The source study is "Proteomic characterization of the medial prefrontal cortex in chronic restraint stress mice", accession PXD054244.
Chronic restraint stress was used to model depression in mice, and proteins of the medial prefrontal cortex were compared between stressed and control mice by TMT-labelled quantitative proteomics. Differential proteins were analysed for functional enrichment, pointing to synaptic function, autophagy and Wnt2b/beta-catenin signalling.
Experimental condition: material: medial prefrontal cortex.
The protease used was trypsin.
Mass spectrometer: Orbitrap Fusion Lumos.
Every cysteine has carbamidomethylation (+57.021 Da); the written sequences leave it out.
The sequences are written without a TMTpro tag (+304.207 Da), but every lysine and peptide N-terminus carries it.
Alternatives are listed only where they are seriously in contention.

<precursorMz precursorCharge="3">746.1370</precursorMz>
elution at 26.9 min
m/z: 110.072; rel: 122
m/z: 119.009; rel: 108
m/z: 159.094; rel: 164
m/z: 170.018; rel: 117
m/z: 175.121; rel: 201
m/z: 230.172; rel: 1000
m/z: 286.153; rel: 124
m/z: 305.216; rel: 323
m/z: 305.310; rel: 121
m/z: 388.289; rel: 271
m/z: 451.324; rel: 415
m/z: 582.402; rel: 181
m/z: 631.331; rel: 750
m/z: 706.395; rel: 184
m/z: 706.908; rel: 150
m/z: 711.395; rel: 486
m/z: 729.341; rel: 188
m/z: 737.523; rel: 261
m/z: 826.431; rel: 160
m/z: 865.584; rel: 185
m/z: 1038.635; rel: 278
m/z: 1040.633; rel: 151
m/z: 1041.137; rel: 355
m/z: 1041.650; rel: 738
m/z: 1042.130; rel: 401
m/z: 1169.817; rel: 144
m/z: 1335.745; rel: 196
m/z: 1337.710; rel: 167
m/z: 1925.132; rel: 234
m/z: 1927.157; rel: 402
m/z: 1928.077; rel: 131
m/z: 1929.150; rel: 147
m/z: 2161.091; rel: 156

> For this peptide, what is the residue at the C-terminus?
Lysine, symbol K.

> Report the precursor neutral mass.
Using (m/z − 1.00728) × 3, the mass is 2235.389 Da.

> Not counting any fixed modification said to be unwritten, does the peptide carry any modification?
None.

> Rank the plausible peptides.
KQIKDMEK
P(correct): 99%

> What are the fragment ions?
y1: 451.324
y4: 826.431
b1: 737.523
b2: 865.584
intact tag: 305.216

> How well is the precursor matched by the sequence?
The calculated m/z equals 746.1328; accordingly, the error equals +5.6 ppm.

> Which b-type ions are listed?
b1 and b2.

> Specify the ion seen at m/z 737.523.
You are looking at b1 at m/z 737.523, which corresponds to the first residue (K), charge 1+.